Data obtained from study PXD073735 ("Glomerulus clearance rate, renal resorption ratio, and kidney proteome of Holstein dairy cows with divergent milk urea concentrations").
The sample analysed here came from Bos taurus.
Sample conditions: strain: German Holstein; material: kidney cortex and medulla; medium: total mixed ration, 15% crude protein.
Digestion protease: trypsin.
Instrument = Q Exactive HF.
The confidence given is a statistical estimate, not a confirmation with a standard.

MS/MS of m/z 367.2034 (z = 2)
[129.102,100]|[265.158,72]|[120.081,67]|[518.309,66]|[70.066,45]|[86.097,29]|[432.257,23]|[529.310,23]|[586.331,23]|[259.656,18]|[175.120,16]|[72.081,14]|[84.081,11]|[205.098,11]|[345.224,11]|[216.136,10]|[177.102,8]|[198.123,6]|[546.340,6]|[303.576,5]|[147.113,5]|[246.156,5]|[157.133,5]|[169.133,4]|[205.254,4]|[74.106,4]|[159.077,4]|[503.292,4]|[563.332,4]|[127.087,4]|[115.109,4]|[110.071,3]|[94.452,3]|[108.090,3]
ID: FGPSVAR
Confidence: secure
Monoisotopic mass: 732.3919 Da
Mass error: +0.5 ppm
Explained intensity: 51%
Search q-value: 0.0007
Protein match: L antigen family member 3 (LAGE3, A0A3Q1ME46)
Residues: 149-155
Observed mass: 732.392 Da
Peaks accounted for: immonium P (70.066), immonium V (72.081), immonium F (120.081), y1 (175.120), a2 (177.102), b2 (205.098), y2 (246.156), y5++ (265.158), y3 (345.224), y4 (432.257), y5 (529.310), y6 (586.331)